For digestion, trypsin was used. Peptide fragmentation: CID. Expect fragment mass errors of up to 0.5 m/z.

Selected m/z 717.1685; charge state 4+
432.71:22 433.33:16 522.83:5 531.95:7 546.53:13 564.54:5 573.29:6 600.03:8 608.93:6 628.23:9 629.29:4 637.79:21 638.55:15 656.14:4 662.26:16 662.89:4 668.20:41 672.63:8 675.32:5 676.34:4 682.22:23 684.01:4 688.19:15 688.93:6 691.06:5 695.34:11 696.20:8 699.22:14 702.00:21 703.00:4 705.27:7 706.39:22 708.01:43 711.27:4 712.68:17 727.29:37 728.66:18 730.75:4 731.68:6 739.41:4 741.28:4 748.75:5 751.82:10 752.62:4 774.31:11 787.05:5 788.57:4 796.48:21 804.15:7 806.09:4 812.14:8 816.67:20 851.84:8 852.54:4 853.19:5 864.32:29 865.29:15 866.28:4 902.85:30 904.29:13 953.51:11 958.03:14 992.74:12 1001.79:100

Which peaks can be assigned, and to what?
1001.79 y14++, 668.20 y14+++, 727.29 b5, 902.85 y12++, 864.32 b6, 432.71 b6++, 796.48 b13++, 816.67 y10++, 712.68 prec-H2O++++, 433.33 y2, 865.29 b6 M+1, 688.19 b15+++, 546.53 y3, 695.34 y8++, 774.31 b17+++, 953.51 y13++, 628.23 b4, 675.32 y4, 629.29 b4 M+1

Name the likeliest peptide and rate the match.
1. (tmt)-VEGIVHPTTAEIDLK(tmt)EEIGK(tmt): confident

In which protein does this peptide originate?
Core histone macro-H2A.2 (Macroh2a2, Q8CCK0), residues 212 to 231; number of other genes with the same peptide: 1.

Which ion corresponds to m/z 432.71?
At m/z 432.71: b6++, corresponding to the first 6 residues (VEGIVH), charge 2+.

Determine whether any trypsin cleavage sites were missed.
1 missed, following K15.